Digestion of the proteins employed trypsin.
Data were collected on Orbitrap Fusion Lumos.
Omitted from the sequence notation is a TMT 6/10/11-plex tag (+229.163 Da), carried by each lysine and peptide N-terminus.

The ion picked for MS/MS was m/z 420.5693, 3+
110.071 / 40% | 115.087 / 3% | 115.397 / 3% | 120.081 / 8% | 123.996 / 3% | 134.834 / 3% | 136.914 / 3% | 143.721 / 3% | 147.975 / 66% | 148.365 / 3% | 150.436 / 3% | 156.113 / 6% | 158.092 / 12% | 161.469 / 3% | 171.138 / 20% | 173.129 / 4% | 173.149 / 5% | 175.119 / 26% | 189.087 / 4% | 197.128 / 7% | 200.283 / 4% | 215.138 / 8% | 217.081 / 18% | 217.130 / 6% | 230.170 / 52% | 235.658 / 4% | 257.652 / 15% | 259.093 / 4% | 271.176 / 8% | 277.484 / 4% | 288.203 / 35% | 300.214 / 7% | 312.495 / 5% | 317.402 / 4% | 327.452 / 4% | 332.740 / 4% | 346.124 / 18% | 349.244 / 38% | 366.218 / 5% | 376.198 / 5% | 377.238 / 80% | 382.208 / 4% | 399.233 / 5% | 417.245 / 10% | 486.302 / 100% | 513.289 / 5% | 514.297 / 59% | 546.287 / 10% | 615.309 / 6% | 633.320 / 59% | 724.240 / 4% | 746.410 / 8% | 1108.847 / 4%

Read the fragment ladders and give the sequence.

The neutral mass of the precursor (m/z 420.5693, 3+) is 1258.686 Da.

Take water plus a proton (19.018) as the start and read the y series from the C-terminus:
y1 175.119: +156.101 = R
y2 288.203: +113.084 = L/I
y3 417.245: +129.042 = E
y4 546.287: +129.042 = E
y5 633.320: +87.033 = S
y6 746.410: +113.090 = L/I
From the final y ion to the full peptide (MH+): 513.28 = a gap that fits F + H, after taking off the terminal +229.16 (order open)

b ions, from the N-terminus, starting at a proton (1.007):
b1 377.238: +376.231 = F with the terminal +229.16
b2 514.297: +137.059 = H

The peptide in the match is FHLSEEIR, at 1258.687 Da by calculation. The mass differences alone cannot distinguish L from I.

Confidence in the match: secure
Ion assignments: 110.071 H immonium, 120.081 F immonium, 158.092 y1-NH3, 175.119 y1, 189.087 internal-SE-CO, 217.081 internal-SE, 230.170 whole tag, 257.652 b2++, 259.093 internal-EE, 271.176 y2-NH3, 288.203 y2, 346.124 internal-SEE, 349.244 a1, 377.238 b1, 399.233 y3-H2O, 417.245 y3, 486.302 a2, 514.297 b2, 546.287 y4, 615.309 y5-H2O, 633.320 y5, 746.410 y6